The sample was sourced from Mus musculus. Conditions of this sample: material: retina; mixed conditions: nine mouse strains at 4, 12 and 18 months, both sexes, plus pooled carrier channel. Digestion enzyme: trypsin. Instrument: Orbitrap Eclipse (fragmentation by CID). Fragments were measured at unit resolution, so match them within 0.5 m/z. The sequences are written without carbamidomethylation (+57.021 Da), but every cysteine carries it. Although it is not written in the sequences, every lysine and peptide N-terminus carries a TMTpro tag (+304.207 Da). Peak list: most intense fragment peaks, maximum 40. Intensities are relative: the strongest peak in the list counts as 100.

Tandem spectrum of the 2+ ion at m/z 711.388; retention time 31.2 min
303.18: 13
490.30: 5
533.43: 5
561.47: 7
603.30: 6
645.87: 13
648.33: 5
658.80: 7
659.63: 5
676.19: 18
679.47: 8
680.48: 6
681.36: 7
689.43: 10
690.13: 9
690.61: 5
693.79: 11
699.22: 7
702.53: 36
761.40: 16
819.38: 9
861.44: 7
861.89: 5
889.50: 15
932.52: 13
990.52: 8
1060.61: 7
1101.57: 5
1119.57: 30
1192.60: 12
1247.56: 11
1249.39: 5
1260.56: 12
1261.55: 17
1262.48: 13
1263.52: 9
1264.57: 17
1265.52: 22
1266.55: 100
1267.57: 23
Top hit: GQASLQTEQR, 99%
Formula: C52[13C]7H101N17[15N]2O21
Calculated monoisotopic mass: 1420.7595 Da
Cleavages seen: 9 of 9
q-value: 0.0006
Protein: Retinitis pigmentosa 1-like 1 protein (Rp1l1, Q8CGM2)
Protein positions: 1475-1484
Taxon: Mus musculus
Measured neutral mass: 1420.761 Da
Stretches of unproven order: none
Explained peaks: 702.53 p-H2O^2 | 1119.57 b8 | 761.40 b5 | 889.50 b6 | 932.52 y8 | 303.18 y2 | 1247.56 b9 | 990.52 b7 | 561.47 b3 | 1060.61 y9 | 861.44 y7 | 648.33 b4 | 490.30 b2 | 1101.57 b8-H2O